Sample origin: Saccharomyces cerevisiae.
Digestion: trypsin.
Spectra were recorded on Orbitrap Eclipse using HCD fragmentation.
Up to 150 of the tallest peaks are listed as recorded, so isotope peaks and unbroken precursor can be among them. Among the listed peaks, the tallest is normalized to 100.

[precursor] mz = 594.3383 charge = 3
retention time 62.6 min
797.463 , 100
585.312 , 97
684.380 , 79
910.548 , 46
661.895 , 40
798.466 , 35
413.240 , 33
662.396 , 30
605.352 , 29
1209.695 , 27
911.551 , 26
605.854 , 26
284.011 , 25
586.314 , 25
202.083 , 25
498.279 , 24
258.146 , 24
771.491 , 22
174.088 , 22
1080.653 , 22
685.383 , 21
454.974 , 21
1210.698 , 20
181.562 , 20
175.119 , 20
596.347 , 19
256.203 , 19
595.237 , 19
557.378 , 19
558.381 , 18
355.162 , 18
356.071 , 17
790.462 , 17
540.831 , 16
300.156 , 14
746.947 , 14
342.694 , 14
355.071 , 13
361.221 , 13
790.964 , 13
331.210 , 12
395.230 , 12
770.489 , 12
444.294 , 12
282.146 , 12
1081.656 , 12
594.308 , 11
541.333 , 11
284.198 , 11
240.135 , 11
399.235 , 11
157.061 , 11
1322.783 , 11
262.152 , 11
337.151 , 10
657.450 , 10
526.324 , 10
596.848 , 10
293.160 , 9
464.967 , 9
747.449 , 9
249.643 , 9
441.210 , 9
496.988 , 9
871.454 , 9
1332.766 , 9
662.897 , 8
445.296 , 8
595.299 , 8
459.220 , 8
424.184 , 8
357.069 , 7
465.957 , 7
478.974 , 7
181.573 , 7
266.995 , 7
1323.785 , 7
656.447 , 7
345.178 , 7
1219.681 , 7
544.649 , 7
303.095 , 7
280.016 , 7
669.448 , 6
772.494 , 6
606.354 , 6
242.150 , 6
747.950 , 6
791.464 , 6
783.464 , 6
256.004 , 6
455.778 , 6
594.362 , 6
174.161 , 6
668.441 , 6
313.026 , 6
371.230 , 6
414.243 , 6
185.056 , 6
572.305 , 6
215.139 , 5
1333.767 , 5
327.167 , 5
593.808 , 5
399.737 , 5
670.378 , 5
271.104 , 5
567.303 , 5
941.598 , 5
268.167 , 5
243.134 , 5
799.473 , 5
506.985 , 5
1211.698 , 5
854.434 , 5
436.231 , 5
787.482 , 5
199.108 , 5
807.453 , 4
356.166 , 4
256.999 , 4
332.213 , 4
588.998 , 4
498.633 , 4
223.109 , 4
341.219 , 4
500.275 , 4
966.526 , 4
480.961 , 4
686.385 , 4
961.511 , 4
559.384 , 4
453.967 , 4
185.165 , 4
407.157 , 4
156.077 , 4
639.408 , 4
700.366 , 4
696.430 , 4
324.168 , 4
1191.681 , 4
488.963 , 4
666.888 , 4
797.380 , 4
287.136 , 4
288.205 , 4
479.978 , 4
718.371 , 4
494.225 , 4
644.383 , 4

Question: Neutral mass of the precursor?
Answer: From (m/z − 1.00728) × 3 we get 1779.993 Da.

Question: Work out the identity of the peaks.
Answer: 175.12: y(1)+ +R; 262.15: y(2)+ +S; 361.22: y(3)+ +V; 498.28: y(4)+ +H; 249.64: y(4)++; 585.31: y(5)+ +S; 293.16: y(5)++; 684.38: y(6)+ +V; 342.69: y(6)++; 797.46: y(7)+ +L; 399.24: y(7)++; 910.55: y(8)+ +I; 455.78: y(8)++; 1080.65: y(9)+ +K(ac); 540.83: y(9)++; 1209.70: y(10)+ +E; 605.35: y(10)++; 1322.78: y(11)+ +I; 661.90: y(11)++; 746.95: y(12)++ +K(ac); 790.46: y(13)++ +S; 202.08: b(2)+ +NS; 459.22: b(4)+ +SK(ac); 572.31: b(5)+ +I; 871.45: b(7)+ +EK(ac); 436.23: b(7)++; 567.30: y(5)-H2O+; 1191.68: y(10)-H2O+; 596.35: y(10)-H2O++; 185.06: b(2)-NH3+; 271.10: b(3)-H2O+; 441.21: b(4)-H2O+; 854.43: b(7)-NH3+; 966.53: b(8)-H2O+; 174.09: a(2)+; 215.14: internal IE-CO; 240.14: internal SK(ac)-H2O; 243.13: internal IE; 256.20: internal K(ac)I-CO; 258.15: internal SK(ac); 282.15: internal EK(ac)-H2O; 284.20: internal K(ac)I; 300.16: internal EK(ac); 324.17: internal VSH; 327.17: internal SSK(ac)-H2O; 345.18: internal SSK(ac); 371.23: internal SK(ac)I; 395.23: internal K(ac)IE-H2O; 413.24: internal K(ac)IE; 500.28: internal SK(ac)IE; 526.32: internal IEK(ac)I; 399.74: y(7)++ 13C; 414.24: internal K(ac)IE 13C; 541.33: y(9)++ 13C; 586.31: y(5)+ 13C; 596.85: y(10)-H2O++ 13C; 605.85: y(10)++ 13C; 606.35: y(10)++ 13C2; 662.40: y(11)++ 13C; 662.90: y(11)++ 13C2; 685.38: y(6)+ 13C; 686.39: y(6)+ 13C2; 747.45: y(12)++ 13C; 747.95: y(12)++ 13C2; 790.96: y(13)++ 13C; 791.46: y(13)++ 13C2; 798.47: y(7)+ 13C; 799.47: y(7)+ 13C2; 911.55: y(8)+ 13C; 1081.66: y(9)+ 13C; 1210.70: y(10)+ 13C; 1211.70: y(10)+ 13C2; 1323.79: y(11)+ 13C

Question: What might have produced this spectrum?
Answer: NSSK(ac)IEK(ac)ILVSHVSR (0.90)

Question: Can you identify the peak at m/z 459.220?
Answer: m/z 459.220 is labelled b(4)+, which refers to the first 4 residues (NSSK), charge 1+.